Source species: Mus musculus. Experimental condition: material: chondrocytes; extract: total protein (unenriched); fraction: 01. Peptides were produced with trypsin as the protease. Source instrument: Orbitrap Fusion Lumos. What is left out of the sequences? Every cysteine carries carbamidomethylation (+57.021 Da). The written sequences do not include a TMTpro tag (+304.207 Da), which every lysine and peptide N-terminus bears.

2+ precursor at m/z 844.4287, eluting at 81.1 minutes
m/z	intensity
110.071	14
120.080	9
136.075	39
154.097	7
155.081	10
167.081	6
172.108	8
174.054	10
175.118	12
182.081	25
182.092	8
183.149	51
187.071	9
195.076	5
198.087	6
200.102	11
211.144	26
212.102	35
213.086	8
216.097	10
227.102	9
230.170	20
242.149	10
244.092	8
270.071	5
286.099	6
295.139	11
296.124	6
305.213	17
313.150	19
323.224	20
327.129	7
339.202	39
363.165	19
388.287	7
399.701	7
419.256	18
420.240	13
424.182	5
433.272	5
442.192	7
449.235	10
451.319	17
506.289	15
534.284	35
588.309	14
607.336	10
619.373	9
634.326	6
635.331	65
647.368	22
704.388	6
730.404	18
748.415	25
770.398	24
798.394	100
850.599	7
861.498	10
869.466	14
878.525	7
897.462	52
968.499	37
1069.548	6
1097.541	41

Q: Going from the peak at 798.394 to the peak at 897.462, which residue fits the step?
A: The gap equals 99.068 and corresponds to valine (V), which has a residue mass of 99.068.

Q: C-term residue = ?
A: Tyrosine (Y)

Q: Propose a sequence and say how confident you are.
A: NSEYVAEPIQAY
Confidence in the match: almost certain

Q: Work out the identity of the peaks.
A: [(136.075, "immonium Y"), (182.081, "y_1"), (305.213, "tag ion"), (339.202, "int(PIQ)"), (363.165, "y_3-H2O"), (419.256, "b_1"), (506.289, "b_2"), (607.336, "a_3"), (635.331, "b_3"), (770.398, "a_4"), (798.394, "b_4"), (869.466, "a_5"), (897.462, "b_5"), (968.499, "b_6"), (1069.548, "a_7"), (1097.541, "b_7")]

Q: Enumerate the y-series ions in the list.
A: y1.

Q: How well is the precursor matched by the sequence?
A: Using the theoretical m/z of 844.4286, one obtains an error of +0.2 ppm.

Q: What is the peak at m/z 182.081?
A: The peak at m/z 182.081 is assigned to y_1, which represents the last residue (Y), charge 1+.